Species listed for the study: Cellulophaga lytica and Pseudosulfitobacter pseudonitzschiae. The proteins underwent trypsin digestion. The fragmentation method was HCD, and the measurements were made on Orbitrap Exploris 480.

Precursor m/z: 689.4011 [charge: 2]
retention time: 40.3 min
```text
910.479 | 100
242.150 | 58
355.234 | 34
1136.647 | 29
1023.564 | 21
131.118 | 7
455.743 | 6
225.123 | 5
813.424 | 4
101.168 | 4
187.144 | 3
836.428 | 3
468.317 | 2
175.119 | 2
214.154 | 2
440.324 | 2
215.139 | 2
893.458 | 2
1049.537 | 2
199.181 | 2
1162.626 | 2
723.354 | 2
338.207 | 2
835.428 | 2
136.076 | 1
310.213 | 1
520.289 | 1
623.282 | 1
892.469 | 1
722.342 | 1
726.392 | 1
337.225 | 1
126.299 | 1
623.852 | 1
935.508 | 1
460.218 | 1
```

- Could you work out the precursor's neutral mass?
  1376.788 Da, from (m/z − 1.00728) × 2.

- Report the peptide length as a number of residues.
  The peptide is 11 residues long.

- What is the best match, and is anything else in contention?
  LQIIPSFQYIR (confidence 99%)

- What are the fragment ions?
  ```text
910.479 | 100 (y7)
242.150 | 58 (b2)
355.234 | 34 (b3)
1136.647 | 29 (y9)
1023.564 | 21 (y8)
131.118 | 7 (?)
455.743 | 6 (y7(2+))
225.123 | 5 (b2-17)
813.424 | 4 (y6)
101.168 | 4 (?)
187.144 | 3 (?)
836.428 | 3 (?)
468.317 | 2 (b4)
175.119 | 2 (y1)
214.154 | 2 (a2)
440.324 | 2 (a4)
215.139 | 2 (?)
893.458 | 2 (y7-17)
1049.537 | 2 (?)
199.181 | 2 (?)
1162.626 | 2 (?)
723.354 | 2 (?)
338.207 | 2 (b3-17)
835.428 | 2 (?)
136.076 | 1 (immonium Y)
310.213 | 1 (?)
520.289 | 1 (?)
623.282 | 1 (internal PSFQY)
892.469 | 1 (y7-18)
722.342 | 1 (?)
726.392 | 1 (y5)
337.225 | 1 (b3-18)
126.299 | 1 (?)
623.852 | 1 (y10-18(2+))
935.508 | 1 (?)
460.218 | 1 (internal PSFQ)
```

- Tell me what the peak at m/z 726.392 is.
  mz=726.392; ion=y5; description=the last 5 residues (FQYIR), charge 1+

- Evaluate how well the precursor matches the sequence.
  Calculation gives m/z 689.3981, hence an error of +4.4 ppm.